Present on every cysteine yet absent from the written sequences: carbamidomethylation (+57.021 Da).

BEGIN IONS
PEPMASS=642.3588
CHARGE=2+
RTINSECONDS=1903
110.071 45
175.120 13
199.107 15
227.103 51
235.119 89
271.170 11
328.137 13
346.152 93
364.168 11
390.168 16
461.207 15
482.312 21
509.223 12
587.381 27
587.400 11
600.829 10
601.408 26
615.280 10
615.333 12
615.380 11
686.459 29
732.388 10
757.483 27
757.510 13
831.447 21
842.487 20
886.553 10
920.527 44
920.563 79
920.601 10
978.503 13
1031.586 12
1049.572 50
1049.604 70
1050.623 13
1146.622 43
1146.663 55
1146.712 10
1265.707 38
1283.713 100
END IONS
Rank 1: HPEYAVSVLLR, 99%
Modified residues: none; Chemical formula: C59H94N16O16; Precursor error: -0.3 ppm; Intensity explained: 65%; Source protein: Albumin (ALB, P02769); Neutral mass: 1282.703 Da; Residues whose order the peaks leave open: S7-L10
Fragment annotation: y1 at 175.120, y5 at 587.381, y6 at 686.459, y7 at 757.483, y8 at 920.563, y9 at 1049.604, y10 at 1146.663, b2 at 235.119, b3 at 364.168, y9-H2O at 1031.586, b3-H2O at 346.152, b4-H2O at 509.223, b9-H2O at 978.503, precursor at 1283.713, internal-PE-CO at 199.107, internal-PE at 227.103, internal-PEY at 390.168, internal-PEYA at 461.207, immonium H at 110.071

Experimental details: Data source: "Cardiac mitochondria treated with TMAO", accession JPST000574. The sample under study is from Mus musculus. Sample conditions: run type: fraction series; material: cardiac mitochondria; extract: SDS-PAGE in-gel tryptic digest. The proteins had been digested by trypsin. MS used: TripleTOF 5600.